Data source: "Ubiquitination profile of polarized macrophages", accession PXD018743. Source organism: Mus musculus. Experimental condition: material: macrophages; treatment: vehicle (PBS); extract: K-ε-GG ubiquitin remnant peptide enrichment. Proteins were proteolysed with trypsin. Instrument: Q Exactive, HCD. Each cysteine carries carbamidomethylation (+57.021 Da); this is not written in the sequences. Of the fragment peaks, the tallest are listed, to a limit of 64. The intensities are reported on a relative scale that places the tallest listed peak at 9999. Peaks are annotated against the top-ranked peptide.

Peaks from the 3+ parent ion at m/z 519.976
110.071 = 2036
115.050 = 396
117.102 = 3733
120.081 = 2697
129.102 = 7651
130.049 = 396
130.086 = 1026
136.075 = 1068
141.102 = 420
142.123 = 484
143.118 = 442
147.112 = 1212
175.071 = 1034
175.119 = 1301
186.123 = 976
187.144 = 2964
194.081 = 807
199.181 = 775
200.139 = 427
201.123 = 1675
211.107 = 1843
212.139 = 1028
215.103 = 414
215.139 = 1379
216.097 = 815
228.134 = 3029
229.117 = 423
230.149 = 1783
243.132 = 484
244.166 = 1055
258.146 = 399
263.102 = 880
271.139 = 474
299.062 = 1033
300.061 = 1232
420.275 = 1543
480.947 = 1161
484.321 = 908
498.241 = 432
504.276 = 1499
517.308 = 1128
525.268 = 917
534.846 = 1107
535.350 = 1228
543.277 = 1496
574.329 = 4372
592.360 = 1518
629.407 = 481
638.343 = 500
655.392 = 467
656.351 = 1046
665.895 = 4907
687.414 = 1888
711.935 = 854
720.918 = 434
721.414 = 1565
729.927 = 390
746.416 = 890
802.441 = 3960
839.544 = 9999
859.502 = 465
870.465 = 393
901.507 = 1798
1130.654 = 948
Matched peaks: [(175.119, "y1 +R"), (629.407, "y4 +K[+114.0429]LV"), (839.544, "y6 +PL"), (420.275, "y6^2+"), (484.321, "y7^2+ +K"), (534.846, "y8^2+ +T"), (592.360, "y9^2+ +D"), (665.895, "y10^2+ +F"), (729.927, "y11^2+ +Q"), (228.134, "b2 +VQ"), (720.918, "y11-H2O^2+"), (721.414, "y11-NH3^2+"), (211.107, "b2-NH3"), (200.139, "a2"), (120.081, "Imm-F"), (535.350, "y8^2+ M+1")]
Proposed peptide: VQFDTKPLK[+114.0429]LVR (secure)
Chemical formula: C71H120N20O19
Theoretical neutral mass: 1556.9039 Da
Explained intensity: 35%
Bond coverage: 8 of 11
Protein match: NFX1-type zinc finger-containing protein 1 (Znfx1, Q8R151)
Location: 423-434
Order not shown by the fragments: P7-L8, K9-V11